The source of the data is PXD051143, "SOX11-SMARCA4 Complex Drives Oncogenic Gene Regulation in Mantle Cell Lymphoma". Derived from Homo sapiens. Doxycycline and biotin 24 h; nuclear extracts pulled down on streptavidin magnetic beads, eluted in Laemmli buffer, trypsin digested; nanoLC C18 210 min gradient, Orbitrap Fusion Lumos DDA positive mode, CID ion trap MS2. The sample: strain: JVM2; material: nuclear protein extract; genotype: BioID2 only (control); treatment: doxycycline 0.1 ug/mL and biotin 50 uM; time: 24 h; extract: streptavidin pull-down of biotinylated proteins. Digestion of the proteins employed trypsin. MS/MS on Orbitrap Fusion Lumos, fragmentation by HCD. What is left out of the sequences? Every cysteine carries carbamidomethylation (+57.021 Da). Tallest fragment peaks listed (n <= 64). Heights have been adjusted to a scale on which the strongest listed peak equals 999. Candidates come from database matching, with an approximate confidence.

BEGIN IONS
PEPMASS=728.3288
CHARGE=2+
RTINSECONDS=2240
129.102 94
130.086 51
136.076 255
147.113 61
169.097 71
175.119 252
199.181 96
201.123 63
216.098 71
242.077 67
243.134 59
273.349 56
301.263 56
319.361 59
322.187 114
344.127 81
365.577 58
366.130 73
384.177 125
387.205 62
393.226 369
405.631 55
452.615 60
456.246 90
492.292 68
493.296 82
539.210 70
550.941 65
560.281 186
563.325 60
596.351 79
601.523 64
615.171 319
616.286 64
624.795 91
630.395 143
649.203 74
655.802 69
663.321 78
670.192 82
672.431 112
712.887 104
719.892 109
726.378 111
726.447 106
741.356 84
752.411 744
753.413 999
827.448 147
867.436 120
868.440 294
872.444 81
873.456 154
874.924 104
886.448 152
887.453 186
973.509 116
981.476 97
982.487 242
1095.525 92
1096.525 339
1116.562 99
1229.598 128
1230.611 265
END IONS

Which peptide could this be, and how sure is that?
DGSTNNDPYVAFR
Est. probability: 0.99
Competing matches: none

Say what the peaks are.
ion	m/z
y1	175.119
y2	322.187
y3	393.226
y4	492.292
y6	752.411
y7	867.436
y8	981.476
y9	1095.525
b3-H2O	242.077
Y immonium	136.076

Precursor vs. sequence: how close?
Theory gives m/z 728.3286; the error is then +0.3 ppm.

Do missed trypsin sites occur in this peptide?
Missed sites: 0.

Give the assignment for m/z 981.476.
m/z 981.476 is due to y8, that is, the last 8 residues (NDPYVAFR), charge 1+.